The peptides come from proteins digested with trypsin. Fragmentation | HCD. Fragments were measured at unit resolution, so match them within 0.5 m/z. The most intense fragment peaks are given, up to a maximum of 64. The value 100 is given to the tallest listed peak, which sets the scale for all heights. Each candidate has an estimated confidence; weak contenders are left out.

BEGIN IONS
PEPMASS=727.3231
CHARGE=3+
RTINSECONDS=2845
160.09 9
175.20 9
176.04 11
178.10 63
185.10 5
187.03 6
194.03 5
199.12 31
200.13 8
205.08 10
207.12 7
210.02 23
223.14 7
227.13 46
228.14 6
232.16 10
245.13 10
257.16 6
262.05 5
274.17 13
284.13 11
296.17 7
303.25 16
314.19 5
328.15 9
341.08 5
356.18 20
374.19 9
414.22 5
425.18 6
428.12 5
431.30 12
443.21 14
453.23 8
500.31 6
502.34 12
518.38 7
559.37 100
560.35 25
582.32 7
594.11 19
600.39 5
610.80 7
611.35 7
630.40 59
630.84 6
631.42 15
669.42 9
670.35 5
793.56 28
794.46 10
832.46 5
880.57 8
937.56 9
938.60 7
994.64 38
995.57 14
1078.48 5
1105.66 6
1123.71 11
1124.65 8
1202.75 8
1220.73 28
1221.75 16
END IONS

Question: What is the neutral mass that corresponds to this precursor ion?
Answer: By the relation M = (m/z − 1.00728) × 3, M is 2178.947 Da.

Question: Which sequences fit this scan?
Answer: GSFPEPEESPEGGSYAGAQAGR
Reliability: 0.99

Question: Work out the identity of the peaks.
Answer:
ion	m/z
y1	175.20
y2	232.16
b3-H2O	274.17
y3	303.25
y4-NH3	414.22
y4	431.30
b5-H2O	500.31
y5	502.34
b5	518.38
y6	559.37
y6 isotope	560.35
b11 2+	594.11
y13 2+	610.80
y7	630.40
y8	793.56
y8 isotope	794.46
y9	880.57
y10	937.56
y11	994.64
y11 isotope	995.57
y12-H2O	1105.66
y12	1123.71
y12 isotope	1124.65
y13	1220.73
y13 isotope	1221.75

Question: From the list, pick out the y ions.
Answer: y1, y2, y3, y4, y5, y6, y7, y8, y9, y10, y11, y12 and y13.